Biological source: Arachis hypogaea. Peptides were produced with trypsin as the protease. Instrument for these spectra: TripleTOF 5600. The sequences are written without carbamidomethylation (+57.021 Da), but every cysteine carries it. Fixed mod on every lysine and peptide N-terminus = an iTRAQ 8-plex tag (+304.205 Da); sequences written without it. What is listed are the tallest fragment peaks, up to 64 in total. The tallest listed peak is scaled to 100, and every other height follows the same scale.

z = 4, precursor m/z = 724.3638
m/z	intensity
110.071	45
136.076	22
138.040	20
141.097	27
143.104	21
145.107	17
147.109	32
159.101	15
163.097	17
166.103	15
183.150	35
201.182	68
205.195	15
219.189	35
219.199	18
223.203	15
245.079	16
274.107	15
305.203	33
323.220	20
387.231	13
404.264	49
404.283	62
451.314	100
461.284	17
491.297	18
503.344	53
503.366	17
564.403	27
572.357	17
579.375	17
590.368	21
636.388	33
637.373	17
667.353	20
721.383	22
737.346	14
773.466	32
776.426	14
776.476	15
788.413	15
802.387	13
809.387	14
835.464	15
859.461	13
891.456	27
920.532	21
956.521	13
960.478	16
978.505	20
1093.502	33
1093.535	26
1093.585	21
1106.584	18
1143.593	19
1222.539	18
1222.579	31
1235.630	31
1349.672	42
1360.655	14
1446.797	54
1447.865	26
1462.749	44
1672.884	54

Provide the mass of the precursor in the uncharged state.
2893.426 Da, i.e. (m/z − 1.00728) × 4.

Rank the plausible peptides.
VVSADDSDEPLLNEGEFHGQK
Certainty: 0.99
Lower-ranked matches: none

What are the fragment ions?
| m/z | ion |
|---|---|
| 451.314 | y_1 +K |
| 579.375 | y_2 +Q |
| 636.388 | y_3 +G |
| 773.466 | y_4 +H |
| 387.231 | y_4^2+ |
| 920.532 | y_5 +F |
| 1106.584 | y_7 +GE |
| 1235.630 | y_8 +E |
| 1349.672 | y_9 +N |
| 1462.749 | y_10 +L |
| 788.413 | y_11^2+ +L |
| 1672.884 | y_12 +P |
| 404.283 | b_1 +V |
| 503.344 | b_2 +V |
| 891.456 | b_6 |
| 978.505 | b_7 +S |
| 1093.535 | b_8 +D |
| 1222.579 | b_9 +E |
| 960.478 | b_7-H2O |
| 245.079 | int. DE |
| 110.071 | imm. H |

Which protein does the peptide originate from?
UDP-N-acetylmuramoyl-L-alanyl-D-glutamate--2,6-diaminopimelate ligase MurE homolog, chloroplastic (Ahy_B03g064146, A0A444ZYY2), residues 193 to 213; it is shared, with other genes numbering 1.

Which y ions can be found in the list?
y1, y2, y3, y4, y5, y7, y8, y9, y10, y11 and y12.

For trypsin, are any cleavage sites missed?
Count: 0.

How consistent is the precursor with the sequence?
theoretical_mz=724.3712; error=-10.2 ppm.